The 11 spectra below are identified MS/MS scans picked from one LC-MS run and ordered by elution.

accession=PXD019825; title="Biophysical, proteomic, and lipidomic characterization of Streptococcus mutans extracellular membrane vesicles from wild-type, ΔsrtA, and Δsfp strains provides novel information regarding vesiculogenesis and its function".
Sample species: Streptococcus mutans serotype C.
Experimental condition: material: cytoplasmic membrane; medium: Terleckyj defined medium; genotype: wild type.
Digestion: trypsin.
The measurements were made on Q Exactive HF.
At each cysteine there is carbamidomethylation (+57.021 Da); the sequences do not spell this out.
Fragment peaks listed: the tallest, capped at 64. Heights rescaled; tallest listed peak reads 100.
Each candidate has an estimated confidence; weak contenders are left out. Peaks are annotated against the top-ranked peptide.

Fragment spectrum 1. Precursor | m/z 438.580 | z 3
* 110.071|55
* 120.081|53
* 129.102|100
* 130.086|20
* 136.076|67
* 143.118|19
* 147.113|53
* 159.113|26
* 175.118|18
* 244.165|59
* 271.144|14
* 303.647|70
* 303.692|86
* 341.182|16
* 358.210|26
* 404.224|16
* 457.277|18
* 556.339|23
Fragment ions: {"147.113": "y1", "244.165": "y2", "358.210": "y3", "457.277": "y4", "556.339": "y5", "129.102": "y1-H2O", "130.086": "y1-NH3", "341.182": "y3-NH3", "159.113": "a2"}
Possible peptides:
#1 VSVIGNGMVVNPK, probability 0.90
PTMs: none | Calculated mass: 1312.7173 Da | Source protein: Adenylosuccinate synthetase (purA, Q8DW14) | Position in protein: 65-77 | Residues whose order the peaks leave open: V1-M8

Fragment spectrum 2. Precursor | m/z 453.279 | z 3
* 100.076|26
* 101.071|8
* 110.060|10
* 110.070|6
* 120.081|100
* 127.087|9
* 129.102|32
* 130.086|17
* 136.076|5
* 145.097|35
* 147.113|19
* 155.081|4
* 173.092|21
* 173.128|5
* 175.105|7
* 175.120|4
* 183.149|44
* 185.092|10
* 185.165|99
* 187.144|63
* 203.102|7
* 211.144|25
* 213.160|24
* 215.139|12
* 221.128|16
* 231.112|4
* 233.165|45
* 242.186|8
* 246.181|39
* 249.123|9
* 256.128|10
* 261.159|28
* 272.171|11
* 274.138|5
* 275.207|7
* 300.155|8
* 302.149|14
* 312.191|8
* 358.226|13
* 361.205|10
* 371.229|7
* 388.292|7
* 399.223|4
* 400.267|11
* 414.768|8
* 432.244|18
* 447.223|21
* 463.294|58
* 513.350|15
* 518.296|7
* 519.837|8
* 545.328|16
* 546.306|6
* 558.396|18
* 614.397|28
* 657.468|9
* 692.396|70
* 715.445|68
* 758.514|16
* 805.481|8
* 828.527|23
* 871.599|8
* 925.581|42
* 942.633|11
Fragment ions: {"175.120": "y1", "272.171": "y2", "400.267": "y3", "513.350": "y4", "614.397": "y5", "715.445": "y6", "358.226": "y6++", "828.527": "y7", "414.768": "y7++", "925.581": "y8", "463.294": "y8++", "519.837": "y9++", "173.092": "b2", "155.081": "b2-H2O", "302.149": "b3-H2O", "145.097": "a2", "312.191": "internal PLT", "120.081": "imm. F"}
Possible peptides:
#1 ATFLPLTTIKPR, probability 0.99
PTMs: none | Calculated mass: 1356.8129 Da | Source protein: Chromosome partition protein Smc (smc, A0AAX1K2Y6) | Position in protein: 572-583 | Residues whose order the peaks leave open: A1-T2
Probable co-eluting peptide: VIFLADVK, 2+, precursor 452.78. Ions: y1 147.113, b2 213.160, y2 246.181, y3 361.205, y4 432.244, y5 545.328, y6 692.396, y7 805.481

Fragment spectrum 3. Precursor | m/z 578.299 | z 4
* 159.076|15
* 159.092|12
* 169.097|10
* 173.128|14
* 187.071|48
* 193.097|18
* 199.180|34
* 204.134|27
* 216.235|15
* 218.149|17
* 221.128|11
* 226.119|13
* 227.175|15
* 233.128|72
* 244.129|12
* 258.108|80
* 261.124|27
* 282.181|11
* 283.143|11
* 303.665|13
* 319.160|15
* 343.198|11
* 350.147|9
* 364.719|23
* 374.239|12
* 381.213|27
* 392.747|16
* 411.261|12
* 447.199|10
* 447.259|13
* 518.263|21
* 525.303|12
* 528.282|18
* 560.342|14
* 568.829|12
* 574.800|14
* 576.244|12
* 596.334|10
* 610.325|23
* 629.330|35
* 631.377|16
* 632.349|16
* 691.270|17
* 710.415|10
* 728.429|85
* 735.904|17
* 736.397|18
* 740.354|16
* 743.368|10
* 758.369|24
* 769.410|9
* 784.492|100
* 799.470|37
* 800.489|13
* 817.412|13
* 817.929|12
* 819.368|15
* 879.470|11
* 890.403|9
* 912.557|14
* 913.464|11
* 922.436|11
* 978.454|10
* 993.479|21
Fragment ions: {"218.149": "y2", "381.213": "y3", "528.282": "y4", "629.330": "y5", "758.369": "y6", "978.454": "y8", "227.175": "b2", "769.410": "b7", "518.263": "b9++", "574.800": "b10++", "610.325": "b11++", "740.354": "y6-H2O", "199.180": "a2"}
Possible peptides:
#1 IIKNDANHELAIGYETFYAK, probability 0.99
PTMs: none | Calculated mass: 2309.1692 Da | Residues whose order the peaks leave open: K3-N7, H8-E9, G13-Y14, A19-K20

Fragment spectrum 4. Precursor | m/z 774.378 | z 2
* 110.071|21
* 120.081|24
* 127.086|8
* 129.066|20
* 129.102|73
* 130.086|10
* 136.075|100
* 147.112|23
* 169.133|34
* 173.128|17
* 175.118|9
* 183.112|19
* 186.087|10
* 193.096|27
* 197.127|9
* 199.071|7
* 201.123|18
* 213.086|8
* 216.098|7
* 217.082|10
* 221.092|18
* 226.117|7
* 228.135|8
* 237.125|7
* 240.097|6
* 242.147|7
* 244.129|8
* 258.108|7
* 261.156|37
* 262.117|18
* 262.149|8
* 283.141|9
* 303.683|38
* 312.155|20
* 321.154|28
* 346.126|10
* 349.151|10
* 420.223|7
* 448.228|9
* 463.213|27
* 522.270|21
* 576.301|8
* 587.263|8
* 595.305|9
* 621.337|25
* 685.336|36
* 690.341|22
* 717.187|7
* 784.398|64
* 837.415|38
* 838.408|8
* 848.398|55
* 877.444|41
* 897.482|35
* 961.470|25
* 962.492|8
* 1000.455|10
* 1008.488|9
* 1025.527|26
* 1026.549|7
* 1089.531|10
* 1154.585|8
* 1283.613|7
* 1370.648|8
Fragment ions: {"175.118": "y1", "262.149": "y2", "522.270": "y4", "685.336": "y5", "848.398": "y6", "961.470": "y7", "1089.531": "y8", "201.123": "b2", "587.263": "b5", "621.337": "y5-CH4SO", "784.398": "y6-CH4SO", "897.482": "y7-CH4SO", "1154.585": "y9-CH4SO", "1370.648": "y11-CH4SO", "183.112": "b2-H2O", "312.155": "b3-H2O", "173.128": "a2", "346.126": "internal SEE", "136.075": "imm. Y"}
Possible peptides:
#1 ISEEQLYYLM[+15.9949]SR, probability 0.99
PTMs: oxidation on M10 | Calculated mass: 1546.7337 Da | Source protein: Fe-S cluster assembly protein SufB (sufB, A0AAX1K1K6) | Position in protein: 416-427 | Residues whose order the peaks leave open: I1-S2, L9-M10
Probable co-eluting peptide: GAGYVLKDQATNTYFNISDNK, 3+, precursor 773.71. Ions: b2 129.066, y1 147.112, b3 186.087, y2 261.156, b4 349.151, y4 463.213, y5 576.301, y6 690.341

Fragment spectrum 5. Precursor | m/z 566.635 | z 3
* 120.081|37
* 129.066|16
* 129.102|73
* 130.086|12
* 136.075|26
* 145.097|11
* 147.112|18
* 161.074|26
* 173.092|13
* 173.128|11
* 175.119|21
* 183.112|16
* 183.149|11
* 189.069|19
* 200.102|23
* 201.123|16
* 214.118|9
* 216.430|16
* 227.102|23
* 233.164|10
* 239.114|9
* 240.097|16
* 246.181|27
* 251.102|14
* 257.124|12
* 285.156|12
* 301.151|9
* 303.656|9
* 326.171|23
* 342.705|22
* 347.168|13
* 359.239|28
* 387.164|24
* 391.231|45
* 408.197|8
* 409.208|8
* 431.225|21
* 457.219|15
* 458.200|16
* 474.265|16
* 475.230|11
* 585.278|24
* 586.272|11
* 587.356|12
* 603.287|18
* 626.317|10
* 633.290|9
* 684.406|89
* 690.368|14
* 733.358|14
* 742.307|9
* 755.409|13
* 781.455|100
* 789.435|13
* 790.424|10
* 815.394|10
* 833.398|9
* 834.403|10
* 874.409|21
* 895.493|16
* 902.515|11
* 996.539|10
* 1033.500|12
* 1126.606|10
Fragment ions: {"175.119": "y1", "359.239": "y3", "474.265": "y4", "587.356": "y5", "684.406": "y6", "342.705": "y6++", "781.455": "y7", "391.231": "y7++", "895.493": "y8", "996.539": "y9", "257.124": "b2", "475.230": "b4", "603.287": "b5", "239.114": "b2-H2O", "240.097": "b2-NH3", "387.164": "b3-NH3", "457.219": "b4-H2O", "458.200": "b4-NH3", "585.278": "b5-H2O", "173.128": "internal VT-CO", "183.112": "internal VT-H2O", "200.102": "internal AQ", "201.123": "internal VT", "326.171": "internal PID", "347.168": "internal QFA", "120.081": "imm. F"}
Possible peptides:
#1 QQFAQVTNPPIDAIR, probability 0.99
PTMs: none | Calculated mass: 1696.8897 Da | Source protein: Glutamate synthase large subunit (gltB, A0AAX1K0V6) | Position in protein: 501-515 | Residues whose order the peaks leave open: F3-A4, A13-I14

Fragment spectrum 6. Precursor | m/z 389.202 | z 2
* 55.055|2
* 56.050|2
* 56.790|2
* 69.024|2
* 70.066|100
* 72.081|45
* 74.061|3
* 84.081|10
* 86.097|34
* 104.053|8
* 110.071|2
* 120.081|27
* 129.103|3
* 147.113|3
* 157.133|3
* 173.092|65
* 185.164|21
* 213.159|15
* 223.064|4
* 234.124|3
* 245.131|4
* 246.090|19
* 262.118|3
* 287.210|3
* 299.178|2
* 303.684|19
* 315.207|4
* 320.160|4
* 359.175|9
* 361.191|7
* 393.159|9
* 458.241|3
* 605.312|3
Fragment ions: {"173.092": "y2", "320.160": "y3", "213.159": "b2", "458.241": "b4", "605.312": "b5", "185.164": "a2", "234.124": "internal NF-CO", "245.131": "internal LM", "246.090": "internal MN", "262.118": "internal NF", "359.175": "internal LMN", "393.159": "internal MNF", "70.066": "imm. P", "72.081": "imm. V", "86.097": "imm. L/I", "104.053": "imm. M", "120.081": "imm. F"}
Possible peptides:
#1 VLMNFPG, probability 0.90
PTMs: none | Calculated mass: 776.3891 Da | Source protein: Adenine phosphoribosyltransferase (apt, Q8DT95) | Position in protein: 166-172 | Residues whose order the peaks leave open: V1-L2, M3-N4, P6-G7

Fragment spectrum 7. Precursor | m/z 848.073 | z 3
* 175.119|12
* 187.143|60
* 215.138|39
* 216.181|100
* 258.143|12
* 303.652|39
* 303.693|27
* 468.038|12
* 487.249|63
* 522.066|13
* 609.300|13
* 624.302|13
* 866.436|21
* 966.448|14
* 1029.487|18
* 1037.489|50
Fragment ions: {"487.249": "y4", "624.302": "y5", "866.436": "y7", "1029.487": "y8", "215.138": "b2", "609.300": "b5", "966.448": "b8", "1037.489": "b9", "258.143": "y2-NH3", "303.652": "y5-H2O++", "187.143": "a2"}
Possible peptides:
#1 TIQEHIEDAITDFYLEHPDQK, probability 0.90
PTMs: none | Calculated mass: 2541.2023 Da | Source protein: ATP-dependent Clp protease ATP-binding subunit (IGS65_005135, A0AAX1JZI0) | Position in protein: 704-724 | Residues whose order the peaks leave open: T1-I2, Q3-H5, I6-D8, I10-F13, L15-E16, P18-K21

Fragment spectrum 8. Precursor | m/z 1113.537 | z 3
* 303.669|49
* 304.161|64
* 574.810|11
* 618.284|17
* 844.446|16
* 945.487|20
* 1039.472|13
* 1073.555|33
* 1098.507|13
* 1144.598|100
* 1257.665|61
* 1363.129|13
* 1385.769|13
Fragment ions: {"304.161": "y2", "618.284": "y5", "844.446": "y7", "945.487": "y8", "1073.555": "y9", "1144.598": "y10", "1257.665": "y11", "1385.769": "y12", "1039.472": "b10"}
Possible peptides:
#1 LTSDAQTGHQMTYQEFDKIAQTLIAQDER, probability 0.90
PTMs: none | Calculated mass: 3337.5885 Da | Source protein: Levansucrase (ftf, P11701) | Position in protein: 184-212 | Residues whose order the peaks leave open: L1-Q10, M11-D17, A25-D27, E28-R29

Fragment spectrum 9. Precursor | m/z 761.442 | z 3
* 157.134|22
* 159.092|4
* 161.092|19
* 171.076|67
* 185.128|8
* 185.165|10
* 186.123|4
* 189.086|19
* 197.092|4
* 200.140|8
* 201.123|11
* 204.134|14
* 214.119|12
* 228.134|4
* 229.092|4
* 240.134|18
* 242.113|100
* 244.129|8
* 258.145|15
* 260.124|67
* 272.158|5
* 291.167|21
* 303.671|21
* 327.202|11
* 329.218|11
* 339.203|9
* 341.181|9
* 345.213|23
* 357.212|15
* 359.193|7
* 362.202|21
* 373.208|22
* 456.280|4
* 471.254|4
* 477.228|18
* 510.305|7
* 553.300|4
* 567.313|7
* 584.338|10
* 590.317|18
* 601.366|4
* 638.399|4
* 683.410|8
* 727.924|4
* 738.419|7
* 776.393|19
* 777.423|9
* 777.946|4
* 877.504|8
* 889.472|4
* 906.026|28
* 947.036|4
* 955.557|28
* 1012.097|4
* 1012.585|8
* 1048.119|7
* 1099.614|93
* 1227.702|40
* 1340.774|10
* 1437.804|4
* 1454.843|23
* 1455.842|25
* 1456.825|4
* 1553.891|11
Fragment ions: {"204.134": "y2", "291.167": "y3", "362.202": "y4", "477.228": "y5", "590.317": "y6", "776.393": "y7", "889.472": "y8", "1099.614": "y10", "1227.702": "y11", "1340.774": "y12", "1454.843": "y13", "727.924": "y13++", "1553.891": "y14", "877.504": "y16++", "906.026": "y17++", "955.557": "y18++", "1012.097": "y19++", "189.086": "b2", "260.124": "b3", "373.208": "b4", "186.123": "y2-H2O", "1437.804": "y13-NH3", "947.036": "y18-NH3++", "171.076": "b2-H2O", "242.113": "b3-H2O", "161.092": "a2", "345.213": "a4", "157.134": "internal AI-CO", "185.128": "internal AI", "200.140": "internal NI-CO", "201.123": "internal SL", "214.119": "internal VN", "228.134": "internal NI", "240.134": "internal GSL-H2O", "244.129": "internal VGS", "258.145": "internal GSL", "272.158": "internal SAI", "327.202": "internal LVN", "357.212": "internal IVGS", "510.305": "internal PLLW", "738.419": "internal PLLWLD", "159.092": "imm. W", "1455.842": "y13 M+1"}
Possible peptides:
#1 TSAIVGSLVNIKPLLWLDASGK, probability 0.99
PTMs: none | Calculated mass: 2281.3046 Da | Source protein: DegV family protein (IGS65_008460, A0AAX1K1S5) | Position in protein: 180-201 | Residues whose order the peaks leave open: T1-S2, S7-L8, P13-L14, G21-K22

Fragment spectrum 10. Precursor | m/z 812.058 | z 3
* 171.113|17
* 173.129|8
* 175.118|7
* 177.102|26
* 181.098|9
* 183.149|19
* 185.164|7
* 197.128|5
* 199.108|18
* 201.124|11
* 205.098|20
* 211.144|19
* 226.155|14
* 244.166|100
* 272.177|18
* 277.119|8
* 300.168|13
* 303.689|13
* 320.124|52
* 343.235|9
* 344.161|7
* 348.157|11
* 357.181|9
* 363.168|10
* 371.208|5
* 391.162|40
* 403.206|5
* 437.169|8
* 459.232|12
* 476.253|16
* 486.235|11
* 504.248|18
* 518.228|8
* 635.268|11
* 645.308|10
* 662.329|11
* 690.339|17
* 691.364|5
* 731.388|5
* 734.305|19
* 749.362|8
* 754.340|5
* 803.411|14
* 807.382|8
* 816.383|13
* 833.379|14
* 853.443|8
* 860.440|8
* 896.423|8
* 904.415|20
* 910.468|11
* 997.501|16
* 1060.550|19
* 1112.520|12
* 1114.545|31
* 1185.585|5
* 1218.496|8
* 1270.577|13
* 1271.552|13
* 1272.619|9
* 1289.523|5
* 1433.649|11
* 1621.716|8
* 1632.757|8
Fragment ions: {"244.166": "y2", "343.235": "y3", "853.443": "y7", "910.468": "y8", "997.501": "y9", "1112.520": "y10", "1433.649": "y13", "816.383": "y15++", "205.098": "b2", "320.124": "b3", "391.162": "b4", "504.248": "b5", "803.411": "b7", "226.155": "y2-H2O", "807.382": "y15-H2O++", "486.235": "b5-H2O", "177.102": "a2", "363.168": "a4", "476.253": "a5", "171.113": "internal AV", "181.098": "internal PT-H2O", "183.149": "internal IP-CO", "197.128": "internal VP", "199.108": "internal PT", "211.144": "internal IP", "277.119": "internal FE", "348.157": "internal FEA", "371.208": "internal AIW", "437.169": "internal YGTD", "635.268": "internal PTYGTD"}
Possible peptides:
#1 GFDAIWIPTYGTDSGYFEAVPK, probability 0.99
PTMs: none | Calculated mass: 2433.1529 Da | Source protein: Glycoside hydrolase family 25 protein (IGS65_004515, A0AAX1K624) | Position in protein: 214-235 | Residues whose order the peaks leave open: G1-F2, W6-I7, P8-T9, Y10-T12, Y16-A19, P21-K22
Probable co-eluting peptide: TVSKDTVITDIMPLIYDSAAPIAVTDDNNR, 4+, precursor 812.91. Ions: y1 175.118, b2 201.124, y3 403.206, y6 734.305, y7 833.379, y8 904.415, b10 1060.550, y10 1114.545, y11 1185.585

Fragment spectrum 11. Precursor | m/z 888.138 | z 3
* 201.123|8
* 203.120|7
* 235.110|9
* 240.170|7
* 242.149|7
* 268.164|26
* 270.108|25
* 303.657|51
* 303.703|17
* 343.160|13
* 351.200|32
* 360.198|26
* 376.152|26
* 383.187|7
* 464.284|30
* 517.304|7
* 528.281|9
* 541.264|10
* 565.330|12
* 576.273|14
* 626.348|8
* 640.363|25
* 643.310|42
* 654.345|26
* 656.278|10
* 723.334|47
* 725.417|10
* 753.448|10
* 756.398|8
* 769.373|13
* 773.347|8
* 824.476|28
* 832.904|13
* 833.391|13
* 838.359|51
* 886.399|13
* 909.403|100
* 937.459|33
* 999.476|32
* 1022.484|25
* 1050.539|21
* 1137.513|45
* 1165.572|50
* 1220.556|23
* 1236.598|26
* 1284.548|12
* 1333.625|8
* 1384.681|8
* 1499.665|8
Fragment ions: {"351.200": "y3", "464.284": "y4", "565.330": "y5", "937.459": "y8", "1050.539": "y9", "1165.572": "y10", "1236.598": "y11", "640.363": "b6", "753.448": "b7", "824.476": "b8", "242.149": "internal LAG", "343.160": "internal DIN"}
Possible peptides:
#1 VGLQELIALAGVDFADINEETIGFK, probability 0.90
PTMs: none | Calculated mass: 2661.3901 Da | Source protein: Single-stranded-DNA-specific exonuclease RecJ (recJ, A0AAX1K3K9) | Position in protein: 256-280 | Residues whose order the peaks leave open: V1-L6, L9-F14, N18-E20, G23-K25
Probable co-eluting peptide: VMDPGDTGLLPGILM[+15.9949]DIADFTDANR, 3+, precursor 888.43. Ions: y3 360.198, y5 576.273, y6 723.334, y7 838.359, y8 909.403, b10 999.476, y9 1022.484, y10 1137.513, y11 1284.548